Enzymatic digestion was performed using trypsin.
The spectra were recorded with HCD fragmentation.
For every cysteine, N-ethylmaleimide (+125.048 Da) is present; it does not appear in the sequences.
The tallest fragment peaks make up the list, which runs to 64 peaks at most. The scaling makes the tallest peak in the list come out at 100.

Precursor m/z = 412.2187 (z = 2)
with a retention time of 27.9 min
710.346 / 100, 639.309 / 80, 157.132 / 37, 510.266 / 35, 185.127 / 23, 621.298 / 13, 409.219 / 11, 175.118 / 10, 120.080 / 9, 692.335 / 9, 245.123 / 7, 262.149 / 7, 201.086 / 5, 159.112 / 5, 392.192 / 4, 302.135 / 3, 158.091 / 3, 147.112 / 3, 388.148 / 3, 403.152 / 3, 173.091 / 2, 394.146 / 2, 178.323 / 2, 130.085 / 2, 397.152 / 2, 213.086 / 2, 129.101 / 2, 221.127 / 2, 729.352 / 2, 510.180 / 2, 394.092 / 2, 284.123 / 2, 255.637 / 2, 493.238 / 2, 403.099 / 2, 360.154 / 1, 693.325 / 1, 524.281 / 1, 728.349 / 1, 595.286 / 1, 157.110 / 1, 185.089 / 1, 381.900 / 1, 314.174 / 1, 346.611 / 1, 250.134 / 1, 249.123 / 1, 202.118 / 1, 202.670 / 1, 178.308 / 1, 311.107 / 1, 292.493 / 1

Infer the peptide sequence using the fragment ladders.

The neutral mass of the precursor (m/z 412.2187, 2+) is 822.423 Da.

y ladder (C-terminus first), start = water + proton (19.018):
y1 175.118: +156.100 = R
y2 262.149: +87.031 = S
y3 409.219: +147.070 = F
y4 510.266: +101.047 = T
y5 639.309: +129.043 = E
y6 710.346: +71.037 = A
Beyond the last y ion, up to the whole peptide (MH+): 113.08 = L/I

b ions, from the N-terminus, starting at a proton (1.007):
b2 185.127: +184.120 = a gap, perhaps A + L/I
b3 314.174: +129.047 = E

With a calculated mass of 822.424 Da, IAETFSR is the matched peptide. The steps do not tell L from I, so the letters chosen there are not shown by the ladders.

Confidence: confident
What each peak is: 120.080 = imm. F, 157.110 = y1-H2O+, 157.132 = a2+, 158.091 = y1-NH3+, 173.091 = int AE-CO, 175.118 = y1+, 185.127 = b2+, 201.086 = int AE, 221.127 = int TF-CO, 245.123 = y2-NH3+, 249.123 = int TF, 255.637 = y4++, 262.149 = y2+, 284.123 = int AET-H2O, 302.135 = int AET, 314.174 = b3+, 392.192 = y3-NH3+, 409.219 = y3+, 493.238 = y4-NH3+, 510.266 = y4+, 621.298 = y5-H2O+, 639.309 = y5+, 692.335 = y6-H2O+, 693.325 = y6-NH3+, 710.346 = y6+